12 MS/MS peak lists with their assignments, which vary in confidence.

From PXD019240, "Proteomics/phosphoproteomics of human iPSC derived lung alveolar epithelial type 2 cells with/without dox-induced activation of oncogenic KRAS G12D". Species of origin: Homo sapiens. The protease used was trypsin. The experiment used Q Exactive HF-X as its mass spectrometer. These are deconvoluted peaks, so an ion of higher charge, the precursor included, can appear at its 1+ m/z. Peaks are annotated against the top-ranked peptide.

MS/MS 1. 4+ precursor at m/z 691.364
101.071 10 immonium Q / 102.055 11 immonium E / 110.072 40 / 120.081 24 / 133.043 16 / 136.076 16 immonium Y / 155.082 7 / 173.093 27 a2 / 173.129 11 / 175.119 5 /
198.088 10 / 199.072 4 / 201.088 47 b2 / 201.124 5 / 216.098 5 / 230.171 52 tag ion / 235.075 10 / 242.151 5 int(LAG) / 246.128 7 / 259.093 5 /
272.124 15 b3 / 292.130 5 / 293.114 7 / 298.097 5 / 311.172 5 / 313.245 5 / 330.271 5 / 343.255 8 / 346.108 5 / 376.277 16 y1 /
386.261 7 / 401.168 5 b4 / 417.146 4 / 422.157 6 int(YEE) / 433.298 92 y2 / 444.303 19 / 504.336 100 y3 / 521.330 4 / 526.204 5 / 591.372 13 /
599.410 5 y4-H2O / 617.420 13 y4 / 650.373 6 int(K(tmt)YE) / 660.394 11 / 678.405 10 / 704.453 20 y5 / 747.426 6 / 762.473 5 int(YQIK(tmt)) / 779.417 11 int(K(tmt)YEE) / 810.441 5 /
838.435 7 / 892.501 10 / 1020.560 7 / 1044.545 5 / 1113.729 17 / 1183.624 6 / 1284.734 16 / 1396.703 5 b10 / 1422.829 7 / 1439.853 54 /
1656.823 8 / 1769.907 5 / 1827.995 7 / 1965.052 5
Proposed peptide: AEAESM(ox)YQIK(tmt)YEELQSLAGK(tmt)
Confidence in the match: 90%
PTMs: oxidation on M6, a TMT 6/10/11-plex tag on K10 and a TMT 6/10/11-plex tag on K20
Monoisotopic mass: 2761.4250 Da
Bond coverage: 9 of 19
Protein's organism: Homo sapiens
Observed mass: 2761.427 Da
Order not shown by the fragments: A1-E2, S5-K10, Y11-Q15

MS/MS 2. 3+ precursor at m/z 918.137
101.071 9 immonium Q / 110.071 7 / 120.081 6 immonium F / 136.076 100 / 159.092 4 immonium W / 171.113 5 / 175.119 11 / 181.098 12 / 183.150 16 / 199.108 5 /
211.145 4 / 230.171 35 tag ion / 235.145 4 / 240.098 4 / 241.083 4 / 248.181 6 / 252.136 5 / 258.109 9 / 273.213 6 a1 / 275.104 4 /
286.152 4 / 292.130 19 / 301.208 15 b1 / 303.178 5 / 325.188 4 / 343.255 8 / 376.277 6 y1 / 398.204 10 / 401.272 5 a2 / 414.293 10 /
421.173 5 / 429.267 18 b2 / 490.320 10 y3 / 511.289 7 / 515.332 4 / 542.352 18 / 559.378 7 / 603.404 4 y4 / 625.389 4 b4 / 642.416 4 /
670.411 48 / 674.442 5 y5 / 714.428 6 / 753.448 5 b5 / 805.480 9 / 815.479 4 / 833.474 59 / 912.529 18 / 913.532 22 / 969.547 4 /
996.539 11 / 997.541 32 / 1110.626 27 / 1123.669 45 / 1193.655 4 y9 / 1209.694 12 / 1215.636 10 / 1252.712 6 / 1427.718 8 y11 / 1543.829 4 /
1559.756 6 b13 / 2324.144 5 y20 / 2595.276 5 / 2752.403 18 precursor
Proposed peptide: (tmt)-AQPVQVAEGSEPDGFWEALGGK(tmt), carrying a sodium ion in place of a proton (+21.982 Da) at an undetermined site
Confidence in the match: 40%
Observed mass: 2751.389 Da

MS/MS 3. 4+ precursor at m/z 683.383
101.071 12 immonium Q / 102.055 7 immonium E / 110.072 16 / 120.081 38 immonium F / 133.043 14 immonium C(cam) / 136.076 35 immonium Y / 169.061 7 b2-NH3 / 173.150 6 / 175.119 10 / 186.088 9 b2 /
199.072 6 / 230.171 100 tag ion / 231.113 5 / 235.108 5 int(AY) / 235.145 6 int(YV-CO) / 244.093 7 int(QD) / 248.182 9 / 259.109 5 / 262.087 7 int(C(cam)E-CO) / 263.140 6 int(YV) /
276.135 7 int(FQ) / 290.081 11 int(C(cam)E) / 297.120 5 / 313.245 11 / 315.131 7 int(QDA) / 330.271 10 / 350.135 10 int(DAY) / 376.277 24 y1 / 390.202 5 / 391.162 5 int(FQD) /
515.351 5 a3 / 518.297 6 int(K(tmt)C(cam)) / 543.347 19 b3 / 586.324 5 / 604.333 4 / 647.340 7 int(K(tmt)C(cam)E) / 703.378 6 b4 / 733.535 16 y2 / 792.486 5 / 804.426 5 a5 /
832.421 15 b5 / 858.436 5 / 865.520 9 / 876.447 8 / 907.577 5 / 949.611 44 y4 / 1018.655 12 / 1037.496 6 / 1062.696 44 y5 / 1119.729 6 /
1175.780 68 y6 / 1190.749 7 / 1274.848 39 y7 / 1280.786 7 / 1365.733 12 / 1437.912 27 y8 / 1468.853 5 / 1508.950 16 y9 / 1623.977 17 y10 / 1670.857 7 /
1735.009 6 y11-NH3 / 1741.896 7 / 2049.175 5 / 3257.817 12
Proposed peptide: GQK(tmt)C(cam)EFQDAYVLLSEK(tmt)K(tmt)
Confidence in the match: 99%
PTMs: a TMT 6/10/11-plex tag on K3, carbamidomethylation on C4, a TMT 6/10/11-plex tag on K16 and a TMT 6/10/11-plex tag on K17
Monoisotopic mass: 2729.5031 Da
Bond coverage: 13 of 16
Protein's organism: Homo sapiens
Observed mass: 2729.503 Da
Order not shown by the fragments: G1-Q2, F6-Q7, S14-E15

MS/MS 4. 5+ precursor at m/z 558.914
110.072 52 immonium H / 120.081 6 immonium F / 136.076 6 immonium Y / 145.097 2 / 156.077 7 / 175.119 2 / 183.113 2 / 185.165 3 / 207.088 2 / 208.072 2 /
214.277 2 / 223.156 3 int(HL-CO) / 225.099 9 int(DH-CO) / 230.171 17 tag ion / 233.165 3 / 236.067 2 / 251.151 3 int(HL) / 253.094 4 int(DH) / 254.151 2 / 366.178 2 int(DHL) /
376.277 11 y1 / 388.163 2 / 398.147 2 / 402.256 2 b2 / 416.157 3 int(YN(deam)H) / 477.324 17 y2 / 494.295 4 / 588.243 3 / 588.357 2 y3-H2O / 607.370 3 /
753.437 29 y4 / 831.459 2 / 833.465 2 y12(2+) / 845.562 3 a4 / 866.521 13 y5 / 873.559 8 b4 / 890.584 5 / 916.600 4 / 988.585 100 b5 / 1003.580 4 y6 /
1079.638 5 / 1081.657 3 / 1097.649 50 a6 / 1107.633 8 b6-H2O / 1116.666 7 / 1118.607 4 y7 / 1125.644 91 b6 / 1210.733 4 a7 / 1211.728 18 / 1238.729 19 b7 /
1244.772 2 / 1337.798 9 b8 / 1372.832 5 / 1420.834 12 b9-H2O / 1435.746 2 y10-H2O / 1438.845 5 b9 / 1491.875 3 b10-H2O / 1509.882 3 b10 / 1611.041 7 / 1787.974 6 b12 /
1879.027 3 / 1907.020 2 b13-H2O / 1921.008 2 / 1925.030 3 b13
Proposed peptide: (tmt)-TANK(tmt)DHLVTAYN(deam)HLFETK(tmt)
Confidence in the match: 99%
PTMs: a TMT 6/10/11-plex tag on the N-terminus, a TMT 6/10/11-plex tag on K4, deamidation on N12 and a TMT 6/10/11-plex tag on K18
Monoisotopic mass: 2789.5321 Da
Bond coverage: 14 of 17
Protein's organism: Homo sapiens
Observed mass: 2789.534 Da
Order not shown by the fragments: T1-A2, N3-K4, F15-E16

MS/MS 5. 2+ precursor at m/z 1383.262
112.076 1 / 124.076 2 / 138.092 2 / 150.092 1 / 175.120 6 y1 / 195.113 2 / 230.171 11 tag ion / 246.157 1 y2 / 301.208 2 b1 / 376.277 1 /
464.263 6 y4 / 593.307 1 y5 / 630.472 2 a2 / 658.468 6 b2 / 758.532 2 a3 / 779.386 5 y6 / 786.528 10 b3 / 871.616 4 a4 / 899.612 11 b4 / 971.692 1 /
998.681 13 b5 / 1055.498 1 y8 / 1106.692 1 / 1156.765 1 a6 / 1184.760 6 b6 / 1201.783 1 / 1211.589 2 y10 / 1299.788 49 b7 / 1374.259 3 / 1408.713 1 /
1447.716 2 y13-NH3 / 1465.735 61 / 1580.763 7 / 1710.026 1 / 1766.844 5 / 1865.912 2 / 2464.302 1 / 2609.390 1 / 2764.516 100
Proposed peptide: (tmt)-AK(tmt)QIVWN(deam)GPVGVFEWEAFAR selected as M+2
Confidence in the match: 90%
PTMs: a TMT 6/10/11-plex tag on the N-terminus, a TMT 6/10/11-plex tag on K2 and deamidation on N7
Monoisotopic mass: 2762.4950 Da
Bond coverage: 14 of 19
Protein's organism: Homo sapiens
Observed mass: 2764.509 Da (M+2 peak)
Order not shown by the fragments: G8-V10, G11-V12, F13-E14, A17-F18

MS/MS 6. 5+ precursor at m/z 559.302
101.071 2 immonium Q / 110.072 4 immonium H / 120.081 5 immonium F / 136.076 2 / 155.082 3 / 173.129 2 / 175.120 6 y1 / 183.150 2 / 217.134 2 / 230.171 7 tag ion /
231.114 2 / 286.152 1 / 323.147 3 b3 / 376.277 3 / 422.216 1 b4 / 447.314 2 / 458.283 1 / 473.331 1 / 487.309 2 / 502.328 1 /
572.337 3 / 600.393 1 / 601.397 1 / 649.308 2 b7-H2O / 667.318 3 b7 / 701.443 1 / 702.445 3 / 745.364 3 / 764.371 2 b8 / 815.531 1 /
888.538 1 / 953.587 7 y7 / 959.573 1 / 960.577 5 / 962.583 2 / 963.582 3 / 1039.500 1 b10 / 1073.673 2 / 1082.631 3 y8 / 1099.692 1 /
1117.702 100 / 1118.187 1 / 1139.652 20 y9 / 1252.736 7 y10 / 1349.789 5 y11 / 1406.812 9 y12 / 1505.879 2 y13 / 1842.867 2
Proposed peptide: GQHVTGSPFQFTVGPLGEGGAHK(tmt)VR
Confidence in the match: 99%
PTMs: a TMT 6/10/11-plex tag on K23
Monoisotopic mass: 2791.4721 Da
Bond coverage: 13 of 24
Protein's organism: Homo sapiens
Observed mass: 2791.474 Da
Order not shown by the fragments: G1-H3, T5-S7, F9-Q10, F11-T12, G19-V24

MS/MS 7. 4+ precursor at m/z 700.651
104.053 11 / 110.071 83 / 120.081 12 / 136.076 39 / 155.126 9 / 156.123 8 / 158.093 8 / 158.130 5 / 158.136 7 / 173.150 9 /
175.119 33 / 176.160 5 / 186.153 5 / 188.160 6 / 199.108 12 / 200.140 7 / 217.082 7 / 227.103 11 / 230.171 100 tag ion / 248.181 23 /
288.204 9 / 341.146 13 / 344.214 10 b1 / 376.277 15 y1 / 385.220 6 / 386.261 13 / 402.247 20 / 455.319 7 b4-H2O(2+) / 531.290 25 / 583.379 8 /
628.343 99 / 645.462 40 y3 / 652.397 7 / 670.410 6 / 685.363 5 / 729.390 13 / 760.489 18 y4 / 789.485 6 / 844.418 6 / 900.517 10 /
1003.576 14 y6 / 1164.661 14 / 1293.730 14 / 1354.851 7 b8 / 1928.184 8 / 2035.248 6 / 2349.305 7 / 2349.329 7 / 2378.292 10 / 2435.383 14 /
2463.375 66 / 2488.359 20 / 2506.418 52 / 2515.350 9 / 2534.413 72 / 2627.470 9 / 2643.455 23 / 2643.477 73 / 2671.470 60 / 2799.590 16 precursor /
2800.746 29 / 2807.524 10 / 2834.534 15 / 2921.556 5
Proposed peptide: (tmt)-NILK(tmt)QGIETPEDQN(deam)DLRK(tmt)
Confidence in the match: 45%
Other possibilities: (tmt)-NILK(tmt)QGIETPEDQ(deam)NDLRK(tmt), 10%
Observed mass: 2798.575 Da

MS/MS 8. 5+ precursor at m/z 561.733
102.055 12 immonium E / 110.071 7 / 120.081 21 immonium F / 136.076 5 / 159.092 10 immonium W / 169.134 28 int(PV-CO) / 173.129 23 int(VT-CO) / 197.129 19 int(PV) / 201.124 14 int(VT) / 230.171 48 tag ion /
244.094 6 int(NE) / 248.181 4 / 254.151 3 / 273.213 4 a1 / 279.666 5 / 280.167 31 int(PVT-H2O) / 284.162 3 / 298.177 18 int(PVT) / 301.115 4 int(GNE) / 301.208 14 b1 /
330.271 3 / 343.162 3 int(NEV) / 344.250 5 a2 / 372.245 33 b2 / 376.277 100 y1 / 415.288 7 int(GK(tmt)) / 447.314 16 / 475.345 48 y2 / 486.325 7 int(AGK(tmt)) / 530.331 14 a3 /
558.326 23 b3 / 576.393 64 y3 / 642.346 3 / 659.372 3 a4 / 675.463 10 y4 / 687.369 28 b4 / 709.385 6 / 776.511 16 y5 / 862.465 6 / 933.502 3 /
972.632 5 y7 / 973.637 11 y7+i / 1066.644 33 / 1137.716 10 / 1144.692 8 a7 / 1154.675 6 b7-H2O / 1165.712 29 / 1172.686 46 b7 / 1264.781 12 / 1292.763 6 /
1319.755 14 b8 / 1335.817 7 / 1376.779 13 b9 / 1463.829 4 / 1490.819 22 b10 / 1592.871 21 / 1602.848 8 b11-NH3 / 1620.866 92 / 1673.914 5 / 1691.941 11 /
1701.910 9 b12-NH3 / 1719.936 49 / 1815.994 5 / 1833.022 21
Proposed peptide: (tmt)-AAWEAGK(tmt)FGNEVIPVTVTVK(tmt) selected as M+1
Confidence in the match: 99%
PTMs: a TMT 6/10/11-plex tag on the N-terminus, a TMT 6/10/11-plex tag on K7 and a TMT 6/10/11-plex tag on K20
Monoisotopic mass: 2802.6252 Da
Bond coverage: 14 of 19
Protein's organism: Homo sapiens
Observed mass: 2803.629 Da (M+1 peak)
Order not shown by the fragments: A5-K7, E11-I13, P14-V15

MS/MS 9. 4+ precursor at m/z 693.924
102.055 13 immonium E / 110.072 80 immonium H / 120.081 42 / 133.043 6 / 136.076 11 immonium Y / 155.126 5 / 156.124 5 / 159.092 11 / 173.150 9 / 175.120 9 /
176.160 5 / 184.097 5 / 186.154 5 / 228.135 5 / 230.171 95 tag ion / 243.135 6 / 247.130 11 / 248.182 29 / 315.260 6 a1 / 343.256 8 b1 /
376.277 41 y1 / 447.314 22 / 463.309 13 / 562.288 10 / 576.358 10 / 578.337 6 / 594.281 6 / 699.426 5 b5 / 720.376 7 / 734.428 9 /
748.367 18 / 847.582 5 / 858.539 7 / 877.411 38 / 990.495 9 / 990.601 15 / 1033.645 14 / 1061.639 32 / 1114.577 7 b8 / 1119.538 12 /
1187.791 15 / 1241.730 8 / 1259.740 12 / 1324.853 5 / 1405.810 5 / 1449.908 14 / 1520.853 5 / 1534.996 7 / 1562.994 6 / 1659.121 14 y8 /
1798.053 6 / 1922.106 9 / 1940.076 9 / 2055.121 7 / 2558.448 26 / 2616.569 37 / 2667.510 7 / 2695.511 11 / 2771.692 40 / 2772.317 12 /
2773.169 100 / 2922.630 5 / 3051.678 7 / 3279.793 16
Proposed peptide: (tmt)-IGAEVYHN(deam)LK(tmt)NVIK(tmt)EK(tmt)
Confidence in the match: 40%
Observed mass: 2771.667 Da

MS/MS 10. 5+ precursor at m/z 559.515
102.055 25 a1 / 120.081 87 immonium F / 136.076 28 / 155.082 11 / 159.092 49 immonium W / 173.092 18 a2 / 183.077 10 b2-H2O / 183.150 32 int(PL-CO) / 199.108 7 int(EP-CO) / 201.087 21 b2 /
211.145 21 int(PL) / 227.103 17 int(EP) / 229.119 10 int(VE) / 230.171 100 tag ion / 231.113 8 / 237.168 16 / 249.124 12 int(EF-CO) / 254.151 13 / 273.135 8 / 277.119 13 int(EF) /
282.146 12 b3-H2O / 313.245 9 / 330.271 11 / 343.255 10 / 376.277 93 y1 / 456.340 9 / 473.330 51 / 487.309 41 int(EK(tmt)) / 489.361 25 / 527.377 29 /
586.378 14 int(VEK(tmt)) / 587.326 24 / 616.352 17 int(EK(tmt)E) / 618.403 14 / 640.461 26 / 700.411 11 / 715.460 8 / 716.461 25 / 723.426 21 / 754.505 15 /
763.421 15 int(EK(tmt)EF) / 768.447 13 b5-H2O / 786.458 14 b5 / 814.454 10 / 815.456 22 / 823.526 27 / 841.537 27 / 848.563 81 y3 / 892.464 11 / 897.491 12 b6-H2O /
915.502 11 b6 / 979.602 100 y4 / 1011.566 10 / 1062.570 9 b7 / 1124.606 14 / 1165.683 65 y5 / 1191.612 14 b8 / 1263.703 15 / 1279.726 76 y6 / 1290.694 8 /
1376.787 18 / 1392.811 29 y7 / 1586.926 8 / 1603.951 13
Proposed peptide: EAVEK(tmt)EFEPLLNWMK(tmt)DK(tmt)
Confidence in the match: 99%
PTMs: a TMT 6/10/11-plex tag on K5, a TMT 6/10/11-plex tag on K15 and a TMT 6/10/11-plex tag on K17
Monoisotopic mass: 2792.5391 Da
Bond coverage: 11 of 16
Protein's organism: Homo sapiens
Observed mass: 2792.539 Da
Order not shown by the fragments: E1-A2, V3-K5, P9-L10, K15-D16

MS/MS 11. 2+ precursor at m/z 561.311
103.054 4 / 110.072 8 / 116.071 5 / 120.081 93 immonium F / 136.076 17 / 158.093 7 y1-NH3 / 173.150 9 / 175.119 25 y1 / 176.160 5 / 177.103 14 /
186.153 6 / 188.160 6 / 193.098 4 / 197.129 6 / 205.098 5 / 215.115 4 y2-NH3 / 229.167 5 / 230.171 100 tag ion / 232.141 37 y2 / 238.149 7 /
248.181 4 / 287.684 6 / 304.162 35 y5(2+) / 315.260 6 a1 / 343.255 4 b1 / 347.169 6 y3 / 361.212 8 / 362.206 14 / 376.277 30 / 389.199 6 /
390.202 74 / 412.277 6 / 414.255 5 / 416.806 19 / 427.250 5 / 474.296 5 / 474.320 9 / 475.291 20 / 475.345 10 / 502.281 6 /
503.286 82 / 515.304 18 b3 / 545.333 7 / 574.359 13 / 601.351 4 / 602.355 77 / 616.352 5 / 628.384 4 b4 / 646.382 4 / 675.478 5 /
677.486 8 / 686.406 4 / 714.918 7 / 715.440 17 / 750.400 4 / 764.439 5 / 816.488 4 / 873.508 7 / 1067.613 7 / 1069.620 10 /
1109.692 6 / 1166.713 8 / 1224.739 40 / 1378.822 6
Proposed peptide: (tmt)-IGDLFN(deam)GR
Confidence in the match: 99%
PTMs: a TMT 6/10/11-plex tag on the N-terminus and deamidation on N6
Monoisotopic mass: 1120.6080 Da
Bond coverage: 6 of 7
Observed mass: 1120.607 Da
Order not shown by the fragments: G2-D3

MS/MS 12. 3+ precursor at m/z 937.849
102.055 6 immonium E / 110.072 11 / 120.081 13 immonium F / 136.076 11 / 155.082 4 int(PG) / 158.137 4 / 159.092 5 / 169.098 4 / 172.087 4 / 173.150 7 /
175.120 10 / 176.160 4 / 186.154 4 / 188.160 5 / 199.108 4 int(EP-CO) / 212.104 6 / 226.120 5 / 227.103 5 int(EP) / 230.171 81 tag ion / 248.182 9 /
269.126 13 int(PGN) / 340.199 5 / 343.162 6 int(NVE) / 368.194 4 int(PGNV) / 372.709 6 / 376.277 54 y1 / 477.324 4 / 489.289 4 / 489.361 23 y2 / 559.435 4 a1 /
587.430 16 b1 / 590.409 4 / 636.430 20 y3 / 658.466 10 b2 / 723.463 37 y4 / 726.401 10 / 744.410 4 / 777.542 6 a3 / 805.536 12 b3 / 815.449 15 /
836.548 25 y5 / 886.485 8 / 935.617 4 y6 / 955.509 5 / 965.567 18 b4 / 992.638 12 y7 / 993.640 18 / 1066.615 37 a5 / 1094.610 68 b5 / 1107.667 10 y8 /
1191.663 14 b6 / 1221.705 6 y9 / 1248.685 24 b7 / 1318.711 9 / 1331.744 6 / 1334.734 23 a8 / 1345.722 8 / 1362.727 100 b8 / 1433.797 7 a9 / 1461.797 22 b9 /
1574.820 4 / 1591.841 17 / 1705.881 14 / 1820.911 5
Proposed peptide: (tmt)-K(tmt)AFC(cam)EPGNVENN(deam)GVLSFIK(tmt)
Confidence in the match: 95%
PTMs: a TMT 6/10/11-plex tag on the N-terminus, a TMT 6/10/11-plex tag on K1, carbamidomethylation on C4, deamidation on N12 and a TMT 6/10/11-plex tag on K19
Monoisotopic mass: 2810.5245 Da
Bond coverage: 18 of 18
Protein's organism: Homo sapiens
Observed mass: 2810.525 Da
Order not shown by the fragments: none